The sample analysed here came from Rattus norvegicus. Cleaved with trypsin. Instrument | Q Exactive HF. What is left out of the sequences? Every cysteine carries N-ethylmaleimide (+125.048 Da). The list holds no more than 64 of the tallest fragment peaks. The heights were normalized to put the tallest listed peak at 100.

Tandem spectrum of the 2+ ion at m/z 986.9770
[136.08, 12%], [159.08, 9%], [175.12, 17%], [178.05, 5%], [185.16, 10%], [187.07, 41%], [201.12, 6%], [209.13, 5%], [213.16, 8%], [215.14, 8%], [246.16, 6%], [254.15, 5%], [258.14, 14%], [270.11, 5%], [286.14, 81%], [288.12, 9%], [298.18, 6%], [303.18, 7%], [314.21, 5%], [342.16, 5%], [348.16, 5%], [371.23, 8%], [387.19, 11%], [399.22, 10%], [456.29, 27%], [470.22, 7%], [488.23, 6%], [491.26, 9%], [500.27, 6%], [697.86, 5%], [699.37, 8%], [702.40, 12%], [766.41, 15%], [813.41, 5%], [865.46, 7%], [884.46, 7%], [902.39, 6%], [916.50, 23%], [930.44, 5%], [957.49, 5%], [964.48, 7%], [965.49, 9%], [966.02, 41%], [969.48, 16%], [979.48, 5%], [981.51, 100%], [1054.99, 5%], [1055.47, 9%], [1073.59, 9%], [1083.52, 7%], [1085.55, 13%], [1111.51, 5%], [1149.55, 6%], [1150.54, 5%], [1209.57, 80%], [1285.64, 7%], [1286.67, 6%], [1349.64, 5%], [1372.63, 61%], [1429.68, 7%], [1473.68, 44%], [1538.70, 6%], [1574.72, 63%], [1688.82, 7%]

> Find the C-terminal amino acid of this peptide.
Residue: arginine (R).

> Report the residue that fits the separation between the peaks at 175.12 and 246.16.
A difference of 71.04 is observed; it matches alanine (A), residue mass 71.04.

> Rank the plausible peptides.
GEVITTYCPANNEPIAR
Confidence: 0.99

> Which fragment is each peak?
136.08: immonium Y, 159.08: a2+, 175.12: y1+, 185.16: internal VI-CO, 187.07: b2+, 213.16: internal VI, 215.14: internal IT, 246.16: y2+, 258.14: a3+, 286.14: b3+, 314.21: internal VIT, 371.23: a4+, 399.22: b4+, 456.29: y4+, 491.26: y9++, 500.27: b5+, 699.37: y6+, 813.41: y7+, 884.46: y8+, 964.48: y9-NH3+, 981.51: y9+, 1209.57: y10+, 1372.63: y11+, 1473.68: y12+, 1574.72: y13+

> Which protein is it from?
Alpha-aminoadipic semialdehyde dehydrogenase (Aldh7a1, Q64057), residues 63 to 79.

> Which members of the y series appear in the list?
y1, y2, y4, y6, y7, y8, y9, y10, y11, y12 and y13.

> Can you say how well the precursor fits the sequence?
With a calculated m/z of 986.9753, the error comes to +1.7 ppm.